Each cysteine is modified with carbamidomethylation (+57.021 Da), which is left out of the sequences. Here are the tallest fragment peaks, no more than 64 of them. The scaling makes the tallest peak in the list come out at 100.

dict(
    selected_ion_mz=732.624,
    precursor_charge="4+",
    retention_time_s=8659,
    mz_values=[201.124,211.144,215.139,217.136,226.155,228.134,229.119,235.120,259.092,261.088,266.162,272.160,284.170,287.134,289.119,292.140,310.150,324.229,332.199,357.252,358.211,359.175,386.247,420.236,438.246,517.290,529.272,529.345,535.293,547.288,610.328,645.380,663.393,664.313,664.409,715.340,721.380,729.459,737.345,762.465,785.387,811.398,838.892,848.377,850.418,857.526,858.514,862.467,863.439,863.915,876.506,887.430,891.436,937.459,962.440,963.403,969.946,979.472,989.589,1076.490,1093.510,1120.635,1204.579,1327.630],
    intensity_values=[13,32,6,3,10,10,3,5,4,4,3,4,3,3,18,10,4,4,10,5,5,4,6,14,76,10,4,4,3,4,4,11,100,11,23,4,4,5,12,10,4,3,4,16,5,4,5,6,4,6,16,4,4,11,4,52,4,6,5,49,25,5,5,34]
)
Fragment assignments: 284.170 -> y2 +HK | 438.246 -> y4 +PG | 663.393 -> y6 +PK | 332.199 -> y6^2 | 762.465 -> y7 +V | 876.506 -> y8 +N | 989.589 -> y9 +L | 1120.635 -> y10 +M | 848.377 -> b6 | 963.403 -> b7 +D | 1076.490 -> b8 +L | 1204.579 -> b9 +K | 969.946 -> b15^2 | 266.162 -> y2-H2O | 420.236 -> y4-H2O | 715.340 -> b5-H2O | 201.124 -> int. DL-CO | 215.139 -> int. TL | 226.155 -> int. PK | 228.134 -> int. LN | 229.119 -> int. DL | 259.092 -> int. EE | 261.088 -> int. EM | 292.140 -> int. PGH | 359.175 -> int. MLN | 517.290 -> int. PKPGH
Candidate peptides:
1. (+42.01)-LEERYDDLKEEMTLMLNVPKPGHK (speculative, 35%)
Neutral mass: 2926.467 Da

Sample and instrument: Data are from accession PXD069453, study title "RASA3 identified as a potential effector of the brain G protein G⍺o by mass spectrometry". The sample under study is from Mus musculus. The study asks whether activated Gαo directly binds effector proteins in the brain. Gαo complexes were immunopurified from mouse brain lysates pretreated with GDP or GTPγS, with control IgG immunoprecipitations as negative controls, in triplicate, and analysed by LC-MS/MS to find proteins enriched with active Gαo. Sample conditions: material: whole brain lysate immunoprecipitate; treatment: anti-Gαo IP, GDP; dose: 100 µM nucleotide; extract: gel plug in-gel tryptic digest. Enzyme: trypsin. Measured on Q Exactive Plus.